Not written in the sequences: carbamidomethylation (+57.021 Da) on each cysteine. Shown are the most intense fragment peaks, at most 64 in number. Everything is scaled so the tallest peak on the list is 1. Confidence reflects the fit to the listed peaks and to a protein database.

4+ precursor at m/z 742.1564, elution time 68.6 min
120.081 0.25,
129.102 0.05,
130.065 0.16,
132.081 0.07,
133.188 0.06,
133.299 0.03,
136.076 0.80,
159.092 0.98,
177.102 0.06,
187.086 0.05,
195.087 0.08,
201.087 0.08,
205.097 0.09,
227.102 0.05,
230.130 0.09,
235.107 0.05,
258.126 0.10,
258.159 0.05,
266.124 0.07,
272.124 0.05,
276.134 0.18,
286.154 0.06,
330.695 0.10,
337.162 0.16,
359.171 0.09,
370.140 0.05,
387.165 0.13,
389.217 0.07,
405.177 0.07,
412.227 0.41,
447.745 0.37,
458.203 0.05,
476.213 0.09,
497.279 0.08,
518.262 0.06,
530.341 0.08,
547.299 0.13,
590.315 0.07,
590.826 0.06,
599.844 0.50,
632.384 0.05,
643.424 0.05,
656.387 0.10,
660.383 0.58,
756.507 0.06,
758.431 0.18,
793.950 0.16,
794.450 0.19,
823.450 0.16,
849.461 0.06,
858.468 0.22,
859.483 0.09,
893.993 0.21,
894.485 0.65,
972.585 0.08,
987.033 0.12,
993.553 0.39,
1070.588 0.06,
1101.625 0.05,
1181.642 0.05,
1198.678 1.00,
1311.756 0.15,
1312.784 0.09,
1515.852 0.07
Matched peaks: 530.341: y4; 643.424: y5 +L; 756.507: y6 +L; 972.585: y8 +SE; 1101.625: y9 +E; 1198.678: y10 +P; 599.844: y10++; 1311.756: y11 +L; 656.387: y11++; 1515.852: y13 +GF; 758.431: y13++; 793.950: y14++ +A; 858.468: y15++ +E; 893.993: y16++ +A; 987.033: y17++ +W; 195.087: b2 +GH; 266.124: b3 +A; 337.162: b4 +A; 547.299: b6 +PI; 660.383: b7 +L; 330.695: b7++; 823.450: b8 +Y; 412.227: b8++; 894.485: b9 +A; 447.745: b9++; 993.553: b10 +V; 497.279: b10++; 590.315: b11++ +W; 129.102: y1-H2O; 1181.642: y10-NH3; 849.461: y15-H2O++; 632.384: a7; 177.102: internal GF-CO; 201.087: internal AE; 205.097: internal GF; 227.102: internal PE; 230.130: internal WA-CO; 235.107: internal YA; 258.126: internal WA; 258.159: internal VW-CO; 272.124: internal AEA; 276.134: internal AGF; 286.154: internal VW; 387.165: internal WAE; 389.217: internal AGFL; 405.177: internal EAGF; 458.203: internal WAEA; 120.081: imm(F); 136.076: imm(Y); 159.092: imm(W); 794.450: y14++ isotope
Proposed sequence: GHAAPILYAVWAEAGFLPESELLNLRK
Confidence: 99%
PTMs: none
Molecular formula: C139H213N35O37
Calculated mass: 2964.5862 Da
Precursor mass error: +3.5 ppm
Bond coverage: 19 of 26
Protein: Transketolase (TKT, Q6B855)
Residues: 76-102
Protein's organism: Bos taurus
Order taken from the database: G1-H2, P5-I6, G15-F16, S20-E21, N24-K27

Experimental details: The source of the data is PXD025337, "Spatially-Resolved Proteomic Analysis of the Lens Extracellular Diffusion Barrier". The sample originates from Bos taurus. Recorded for this sample: material: lens cortex (laser capture microdissected). Digestion protease: trypsin. Data were collected with HCD fragmentation on Q Exactive Plus.